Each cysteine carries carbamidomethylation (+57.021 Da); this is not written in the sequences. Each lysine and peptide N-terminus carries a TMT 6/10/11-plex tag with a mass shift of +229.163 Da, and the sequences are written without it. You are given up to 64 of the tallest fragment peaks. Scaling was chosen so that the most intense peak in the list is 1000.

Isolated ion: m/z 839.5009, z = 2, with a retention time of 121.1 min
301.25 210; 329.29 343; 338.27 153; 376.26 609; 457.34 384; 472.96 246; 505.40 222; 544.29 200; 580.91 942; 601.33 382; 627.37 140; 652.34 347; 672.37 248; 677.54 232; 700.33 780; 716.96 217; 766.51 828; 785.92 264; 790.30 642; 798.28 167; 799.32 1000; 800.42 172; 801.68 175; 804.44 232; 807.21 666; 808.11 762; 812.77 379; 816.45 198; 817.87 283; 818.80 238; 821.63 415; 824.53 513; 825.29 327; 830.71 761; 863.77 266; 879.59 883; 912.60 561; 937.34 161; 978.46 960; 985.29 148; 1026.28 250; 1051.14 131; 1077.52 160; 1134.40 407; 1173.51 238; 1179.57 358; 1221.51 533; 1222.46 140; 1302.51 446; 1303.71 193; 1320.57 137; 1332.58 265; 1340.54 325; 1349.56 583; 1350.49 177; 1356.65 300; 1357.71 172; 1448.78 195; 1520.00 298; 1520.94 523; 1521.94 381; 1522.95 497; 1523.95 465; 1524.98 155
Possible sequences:
#1 VQSGVVINFEK (near certain)
Mods: only the fixed ones; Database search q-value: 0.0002; Measured neutral mass: 1676.987 Da; Residues the ladder does not order: none
Assigned peaks: y(1) = 376.26; y(2) = 505.40; y(3) = 652.34; y(4) = 766.51; y(5) = 879.59; y(6) = 978.46; y(7) = 1077.52; y(8) = 1134.40; y(9) = 1221.51; y(10) = 1349.56; b(1) = 329.29; b(2) = 457.34; b(3) = 544.29; b(4) = 601.33; b(5) = 700.33; b(6) = 799.32; b(7) = 912.60; b(8) = 1026.28; b(9) = 1173.51; b(10) = 1302.51; y(10)-17 = 1332.58; a(1) = 301.25; a(5) = 672.37; prec-18^2 = 830.71; b(6) M+1 = 800.42; y(9) M+1 = 1222.46; b(10) M+1 = 1303.71; y(10) M+1 = 1350.49

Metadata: Organism of origin: Homo sapiens. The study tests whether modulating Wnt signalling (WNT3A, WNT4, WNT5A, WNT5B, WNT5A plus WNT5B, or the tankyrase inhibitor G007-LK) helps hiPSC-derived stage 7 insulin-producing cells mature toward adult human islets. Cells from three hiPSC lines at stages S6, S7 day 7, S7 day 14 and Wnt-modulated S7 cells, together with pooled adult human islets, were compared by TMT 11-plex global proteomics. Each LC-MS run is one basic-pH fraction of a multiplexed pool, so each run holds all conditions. The sample: run type: fraction series; material: hiPSC-derived pancreatic endocrine cells and adult pancreatic islets (mixed in TMT pool); extract: basic pH reversed-phase peptide fraction. Digestion: trypsin. Fragmentation was carried out by CID, with Orbitrap Fusion as the instrument. The fragment scans are low resolution (about ±0.5 m/z).